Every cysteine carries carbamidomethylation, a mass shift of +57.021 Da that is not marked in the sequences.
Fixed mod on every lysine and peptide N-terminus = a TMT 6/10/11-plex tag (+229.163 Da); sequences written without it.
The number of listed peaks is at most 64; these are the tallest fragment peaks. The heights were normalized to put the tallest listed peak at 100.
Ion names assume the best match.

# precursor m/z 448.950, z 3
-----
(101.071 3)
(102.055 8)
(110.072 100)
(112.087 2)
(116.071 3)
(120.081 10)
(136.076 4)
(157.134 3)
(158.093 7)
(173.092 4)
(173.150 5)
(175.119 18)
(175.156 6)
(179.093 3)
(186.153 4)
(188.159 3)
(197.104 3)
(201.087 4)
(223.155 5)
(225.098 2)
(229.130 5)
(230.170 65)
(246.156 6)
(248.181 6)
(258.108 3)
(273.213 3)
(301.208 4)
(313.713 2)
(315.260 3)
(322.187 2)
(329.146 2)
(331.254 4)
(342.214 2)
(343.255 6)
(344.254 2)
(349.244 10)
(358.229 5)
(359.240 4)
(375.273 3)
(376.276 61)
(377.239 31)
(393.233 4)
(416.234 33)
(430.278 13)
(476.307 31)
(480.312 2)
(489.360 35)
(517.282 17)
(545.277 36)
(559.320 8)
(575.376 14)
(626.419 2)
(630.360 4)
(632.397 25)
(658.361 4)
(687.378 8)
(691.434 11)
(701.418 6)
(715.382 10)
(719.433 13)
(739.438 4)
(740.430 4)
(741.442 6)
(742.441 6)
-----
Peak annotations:
- 110.072: imm(H)
- 230.170: cleaved tag
- 376.276: y_1
- 489.360: y_2
- 377.239: b_1
- 476.307: b_2
- 632.397: b_4
- 575.376: b_3
- 719.433: b_5
- 691.434: a_5
- 120.081: imm(F)
- 349.244: a_1
- 701.418: b_5-H2O
- 197.104: int SH-CO
- 225.098: int SH
- 313.713: y_3^2
- 626.419: y_3
Candidate peptides: {"FVVGSHIK": "very strong"}
Mods: only the fixed ones
Molecular formula: C58[13C]8H107N13[15N]2O14
Bonds covered: 7 of 7
From protein: DNA replication licensing factor MCM2 (mcm2, A0A0R4IF65)
Protein positions: 666-673
Species: Danio rerio
Observed mass: 1343.828 Da

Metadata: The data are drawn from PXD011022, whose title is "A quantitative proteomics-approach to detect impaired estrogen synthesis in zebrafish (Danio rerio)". The sample comes from Danio rerio. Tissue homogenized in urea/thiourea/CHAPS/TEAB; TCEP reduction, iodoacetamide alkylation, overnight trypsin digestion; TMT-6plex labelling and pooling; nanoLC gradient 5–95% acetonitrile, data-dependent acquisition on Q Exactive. The sample: material: testis; time: 21 days exposure. The protein sample was treated with trypsin for digestion. Source instrument: Q Exactive.